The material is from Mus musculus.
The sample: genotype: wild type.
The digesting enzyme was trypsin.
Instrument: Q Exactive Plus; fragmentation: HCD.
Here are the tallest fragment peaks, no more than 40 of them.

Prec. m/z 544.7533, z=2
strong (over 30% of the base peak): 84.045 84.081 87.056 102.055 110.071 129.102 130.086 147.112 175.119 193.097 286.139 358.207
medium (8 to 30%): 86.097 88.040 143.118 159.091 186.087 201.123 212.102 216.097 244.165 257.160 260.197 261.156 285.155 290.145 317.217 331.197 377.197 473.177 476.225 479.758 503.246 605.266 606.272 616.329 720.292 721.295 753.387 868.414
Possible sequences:
1) [Carbamidomethyl]-YDHLGDSPK | fairly confident, 85%
2) anything else | doubtful, 15%
Modifications: carbamidomethylation on the N-terminus
Calculated monoisotopic mass: 1087.4934 Da
Cleavages seen: 7 of 8
Organism: Mus musculus
Observed mass: 1087.492 Da
Residues the ladder does not order: G5-D6
Explained peaks:
ion	m/z
imm. K-NH3	84.081
imm. L/I	86.097
imm. D	88.040
imm. H	110.071
y1-H2O	129.102
y1-NH3	130.086
y1	147.112
a1	193.097
y2	244.165
internal LGD	286.139
y3	331.197
y7++	377.197
b3	473.177
y5	503.246
y6	616.329
y7	753.387
y8	868.414